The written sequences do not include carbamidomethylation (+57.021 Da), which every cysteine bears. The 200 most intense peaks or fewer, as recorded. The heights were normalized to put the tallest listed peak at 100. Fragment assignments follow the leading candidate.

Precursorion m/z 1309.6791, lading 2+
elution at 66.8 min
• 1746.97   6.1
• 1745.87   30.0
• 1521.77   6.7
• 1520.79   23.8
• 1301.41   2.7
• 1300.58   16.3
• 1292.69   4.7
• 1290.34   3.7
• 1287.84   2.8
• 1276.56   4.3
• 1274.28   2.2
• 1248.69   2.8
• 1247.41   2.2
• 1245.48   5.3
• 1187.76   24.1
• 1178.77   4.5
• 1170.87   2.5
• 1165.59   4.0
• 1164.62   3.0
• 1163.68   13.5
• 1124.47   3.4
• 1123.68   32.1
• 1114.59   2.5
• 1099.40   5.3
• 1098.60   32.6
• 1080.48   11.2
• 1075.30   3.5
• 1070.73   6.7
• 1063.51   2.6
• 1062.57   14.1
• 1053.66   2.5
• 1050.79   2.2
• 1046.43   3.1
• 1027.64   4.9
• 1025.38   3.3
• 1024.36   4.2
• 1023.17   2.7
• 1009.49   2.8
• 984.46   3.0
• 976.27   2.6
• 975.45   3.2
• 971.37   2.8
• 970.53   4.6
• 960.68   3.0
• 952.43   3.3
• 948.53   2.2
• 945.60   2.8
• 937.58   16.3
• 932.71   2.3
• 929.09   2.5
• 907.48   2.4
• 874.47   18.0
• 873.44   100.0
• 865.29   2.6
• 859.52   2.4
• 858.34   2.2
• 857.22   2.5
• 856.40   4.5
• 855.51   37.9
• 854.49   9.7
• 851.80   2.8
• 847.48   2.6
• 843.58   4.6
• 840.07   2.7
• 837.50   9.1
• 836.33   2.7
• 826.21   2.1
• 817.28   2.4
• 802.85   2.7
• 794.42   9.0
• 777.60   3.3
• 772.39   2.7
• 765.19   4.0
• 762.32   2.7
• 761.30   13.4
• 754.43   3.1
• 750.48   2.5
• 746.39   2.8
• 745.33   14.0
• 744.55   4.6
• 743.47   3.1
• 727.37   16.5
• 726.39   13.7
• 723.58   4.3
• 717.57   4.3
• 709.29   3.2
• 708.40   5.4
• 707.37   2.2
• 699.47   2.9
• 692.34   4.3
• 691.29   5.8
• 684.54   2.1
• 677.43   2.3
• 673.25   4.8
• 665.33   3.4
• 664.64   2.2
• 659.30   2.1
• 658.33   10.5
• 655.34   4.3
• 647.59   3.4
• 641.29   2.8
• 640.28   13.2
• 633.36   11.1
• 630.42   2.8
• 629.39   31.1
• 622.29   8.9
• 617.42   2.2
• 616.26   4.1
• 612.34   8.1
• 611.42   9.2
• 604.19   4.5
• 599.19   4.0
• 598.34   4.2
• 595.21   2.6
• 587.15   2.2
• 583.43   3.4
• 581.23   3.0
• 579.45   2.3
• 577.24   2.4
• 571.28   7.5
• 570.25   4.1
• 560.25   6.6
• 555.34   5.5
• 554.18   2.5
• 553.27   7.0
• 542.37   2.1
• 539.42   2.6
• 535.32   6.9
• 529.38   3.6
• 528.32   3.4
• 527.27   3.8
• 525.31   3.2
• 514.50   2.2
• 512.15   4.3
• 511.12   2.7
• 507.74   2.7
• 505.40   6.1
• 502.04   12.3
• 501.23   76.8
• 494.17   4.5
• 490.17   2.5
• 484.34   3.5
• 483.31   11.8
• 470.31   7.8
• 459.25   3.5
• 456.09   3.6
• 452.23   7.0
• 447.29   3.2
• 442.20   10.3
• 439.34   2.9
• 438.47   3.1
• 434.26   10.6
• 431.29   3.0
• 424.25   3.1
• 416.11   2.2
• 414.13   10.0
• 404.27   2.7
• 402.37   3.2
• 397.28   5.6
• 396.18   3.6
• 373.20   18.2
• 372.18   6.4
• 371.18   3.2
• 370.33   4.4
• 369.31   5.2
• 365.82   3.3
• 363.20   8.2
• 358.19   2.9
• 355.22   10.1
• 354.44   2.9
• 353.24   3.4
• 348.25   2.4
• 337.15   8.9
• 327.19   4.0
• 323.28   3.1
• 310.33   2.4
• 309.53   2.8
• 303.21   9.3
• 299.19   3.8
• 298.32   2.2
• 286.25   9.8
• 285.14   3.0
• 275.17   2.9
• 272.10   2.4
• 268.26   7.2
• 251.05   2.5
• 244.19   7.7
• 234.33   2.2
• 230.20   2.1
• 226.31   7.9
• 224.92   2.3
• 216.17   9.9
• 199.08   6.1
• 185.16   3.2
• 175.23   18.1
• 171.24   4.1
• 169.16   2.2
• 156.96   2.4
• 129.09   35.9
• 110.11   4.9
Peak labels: y1 = 175.23, y3 = 363.20, y4 = 434.26, y6 = 633.36, y7 = 761.30, y8 = 874.47, y9 = 975.45, y10 = 1062.57, y11 = 1163.68, y14 = 1520.79, y17 = 1745.87, y18++ = 937.58, y22++ = 1123.68, y23++ = 1187.76, b3 = 373.20, b4 = 470.31, b5 = 571.28, b6 = 658.33, b7 = 745.33, b8 = 873.44, b9 = 970.53, b11 = 1098.60, b3-H2O = 355.22, b4-H2O = 452.23, b5-H2O = 553.27, b6-H2O = 640.28, b7-H2O = 727.37, b8-H2O = 855.51, b9-H2O = 952.43, b10-H2O = 1009.49, b11-H2O = 1080.48, a4 = 442.20, prec-H2O++ = 1300.58, b6 13C = 659.30, b7 13C = 746.39, y7 13C = 762.32, b9 13C = 971.37, y10 13C = 1063.51, b11 13C = 1099.40, y11 13C = 1164.62, y14 13C = 1521.77, y17 13C = 1746.97
Top candidate: EDKPTSSKPGAPFITSTLQQAASTR (confidence 99%)
Modifications: none
Formula: C112H184N32O40
Precursor mass error: +3.4 ppm
Intensity explained: 44%
Cleavages seen: 18 of 24

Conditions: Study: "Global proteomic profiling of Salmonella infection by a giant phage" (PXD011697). The sample was obtained from Salmonella phage SPN3US. Sample details: material: cells; medium: M9CA medium with glucose. Digestion protease: trypsin. Spectra were acquired on Orbitrap Fusion Lumos. MS2 resolution: low (0.5 m/z tolerance).